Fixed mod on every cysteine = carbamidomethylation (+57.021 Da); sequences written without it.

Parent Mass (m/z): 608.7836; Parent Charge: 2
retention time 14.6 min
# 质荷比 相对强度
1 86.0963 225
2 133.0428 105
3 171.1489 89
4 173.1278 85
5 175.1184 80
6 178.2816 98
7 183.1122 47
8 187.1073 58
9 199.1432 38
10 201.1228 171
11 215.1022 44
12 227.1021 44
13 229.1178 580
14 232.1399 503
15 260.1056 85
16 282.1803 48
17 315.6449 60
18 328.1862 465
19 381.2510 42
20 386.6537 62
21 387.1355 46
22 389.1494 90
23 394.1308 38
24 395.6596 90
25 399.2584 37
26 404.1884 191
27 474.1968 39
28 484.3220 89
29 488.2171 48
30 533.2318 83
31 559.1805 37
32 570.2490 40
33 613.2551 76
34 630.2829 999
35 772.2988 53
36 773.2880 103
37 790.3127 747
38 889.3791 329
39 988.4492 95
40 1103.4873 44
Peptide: IDVVCPEGDGR
Confidence: very high
Calculated mass: 1215.5554 Da; Mass error: -2.3 ppm; Bond coverage: 8 of 10; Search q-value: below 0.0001; Protein match: Protease 1 (P15636); Position in protein: 213-223; Species: Achromobacter lyticus; Precursor neutral mass: 1215.553 Da; Order taken from the database: I1-D2, G8-D9
Fragment assignments:
m/z 630.2829: y6
m/z 790.3127: y7
m/z 229.1178: b2
m/z 232.1399: y2
m/z 328.1862: b3
m/z 889.3791: y8
m/z 86.0963: imm. L/I
m/z 404.1884: y4
m/z 201.1228: a2
m/z 133.0428: imm. C(cam)
m/z 773.2880: y7-NH3
m/z 988.4492: y9
m/z 395.6596: y7++
m/z 171.1489: VV-CO internal
m/z 260.1056: VC internal
m/z 533.2318: y5
m/z 175.1184: y1
m/z 613.2551: y6-NH3
m/z 386.6537: y7-H2O++
m/z 315.6449: y6++
m/z 187.1073: DV-CO internal
m/z 772.2988: y7-H2O
m/z 387.1355: CPE internal
m/z 215.1022: DV internal
m/z 227.1021: PE internal
m/z 199.1432: VV internal

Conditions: The sample originates from Homo sapiens. The sample: material: conditioned medium; strain: leader subpopulation. Enzyme: trypsin. The fragmentation method was HCD, and the measurements were made on Thermo Orbitrap Fusion Lumos Tribrid.